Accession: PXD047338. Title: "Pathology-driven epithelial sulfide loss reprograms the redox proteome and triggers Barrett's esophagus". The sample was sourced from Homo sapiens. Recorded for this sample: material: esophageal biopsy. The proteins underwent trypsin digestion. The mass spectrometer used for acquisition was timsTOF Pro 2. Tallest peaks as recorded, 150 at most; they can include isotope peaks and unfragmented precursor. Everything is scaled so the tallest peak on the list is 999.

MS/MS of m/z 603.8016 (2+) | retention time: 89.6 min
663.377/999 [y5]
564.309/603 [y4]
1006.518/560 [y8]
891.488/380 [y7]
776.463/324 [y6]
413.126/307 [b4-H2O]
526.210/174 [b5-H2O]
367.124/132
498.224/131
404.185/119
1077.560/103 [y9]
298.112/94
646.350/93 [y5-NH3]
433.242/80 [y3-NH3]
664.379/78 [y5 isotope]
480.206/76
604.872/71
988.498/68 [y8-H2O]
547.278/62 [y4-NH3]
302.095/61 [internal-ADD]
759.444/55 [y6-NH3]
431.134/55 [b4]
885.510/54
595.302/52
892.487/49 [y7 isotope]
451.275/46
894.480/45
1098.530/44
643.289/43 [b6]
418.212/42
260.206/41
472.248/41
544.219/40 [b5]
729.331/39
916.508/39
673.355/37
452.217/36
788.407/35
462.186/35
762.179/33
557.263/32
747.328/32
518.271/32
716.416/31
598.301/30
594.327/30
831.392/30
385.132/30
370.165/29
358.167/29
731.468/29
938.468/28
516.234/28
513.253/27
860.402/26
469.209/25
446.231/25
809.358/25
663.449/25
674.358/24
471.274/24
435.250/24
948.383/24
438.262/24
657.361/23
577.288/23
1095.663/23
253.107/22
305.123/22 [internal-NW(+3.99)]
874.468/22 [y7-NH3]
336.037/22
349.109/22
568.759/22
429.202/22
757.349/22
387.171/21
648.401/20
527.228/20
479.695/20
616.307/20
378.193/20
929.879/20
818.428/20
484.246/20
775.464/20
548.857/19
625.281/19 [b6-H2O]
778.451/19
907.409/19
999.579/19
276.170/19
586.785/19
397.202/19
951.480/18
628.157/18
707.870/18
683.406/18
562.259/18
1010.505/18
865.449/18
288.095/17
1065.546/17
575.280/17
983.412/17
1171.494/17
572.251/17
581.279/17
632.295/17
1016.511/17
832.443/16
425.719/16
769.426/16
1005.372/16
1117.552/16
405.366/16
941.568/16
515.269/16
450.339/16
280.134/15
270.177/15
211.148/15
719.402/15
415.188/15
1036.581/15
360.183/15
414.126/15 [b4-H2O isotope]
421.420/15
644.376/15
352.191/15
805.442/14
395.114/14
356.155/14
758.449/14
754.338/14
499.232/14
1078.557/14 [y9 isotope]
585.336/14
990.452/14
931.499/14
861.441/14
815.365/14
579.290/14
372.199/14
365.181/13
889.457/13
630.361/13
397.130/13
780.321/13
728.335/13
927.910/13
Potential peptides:
  EADDIVNW(+3.99)LK, 85%
Modified residues: oxidation to kynurenine on W8
Molecular formula: C53H83N13O19
Error: -3.5 ppm
Backbone bonds with an ion: 6 of 9
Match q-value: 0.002
Protein match: Protein disulfide-isomerase (P4HB, P07237)
Taxon: Homo sapiens
Observed mass: 1205.589 Da
Residues the ladder does not order: N7-K10